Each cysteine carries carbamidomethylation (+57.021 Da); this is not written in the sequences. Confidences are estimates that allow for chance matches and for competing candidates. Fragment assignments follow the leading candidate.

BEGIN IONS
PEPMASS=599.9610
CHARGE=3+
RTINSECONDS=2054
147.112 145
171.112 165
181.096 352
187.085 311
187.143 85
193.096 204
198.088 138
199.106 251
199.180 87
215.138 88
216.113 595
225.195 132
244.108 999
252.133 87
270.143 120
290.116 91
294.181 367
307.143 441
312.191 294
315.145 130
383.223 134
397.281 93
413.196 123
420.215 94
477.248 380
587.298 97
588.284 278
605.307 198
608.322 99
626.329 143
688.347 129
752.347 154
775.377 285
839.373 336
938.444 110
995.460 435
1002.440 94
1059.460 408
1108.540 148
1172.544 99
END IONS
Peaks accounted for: 147.112 -> y1, 171.112 -> internal-IG, 181.096 -> internal-PT-H2O, 187.143 -> internal-TL-CO, 199.106 -> internal-PT, 215.138 -> internal-TL, 216.113 -> a2, 244.108 -> b2, 252.133 -> internal-APT-H2O, 270.143 -> internal-APT, 290.116 -> y2-NH3, 294.181 -> internal-PTL-H2O, 307.143 -> y2, 312.191 -> internal-PTL, 315.145 -> b3, 477.248 -> y4, 588.284 -> y5-NH3, 605.307 -> y5, 608.322 -> b6-H2O, 626.329 -> b6, 688.347 -> y6-CH4SO, 752.347 -> y6, 775.377 -> y7-CH4SO, 839.373 -> y7, 938.444 -> y8-CH4SO, 995.460 -> y9-CH4SO, 1002.440 -> y8, 1059.460 -> y9, 1108.540 -> y10-CH4SO, 1172.544 -> y10
Proposed sequence: GWAPTLIGYSM(ox)QGLCK
Conf.: 99%
Elemental formula: C80H124N20O23S2
Error: +1.2 ppm
Intensity explained: 84%
Source protein: Solute carrier family 25 member 3 (Slc25a3, Q8VEM8)
Position in protein: 117-132
Neutral mass: 1796.861 Da

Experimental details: Derived from Mus musculus. The proteins were cleaved with trypsin. The measurements used Orbitrap Fusion as the mass spectrometer and HCD for fragmentation.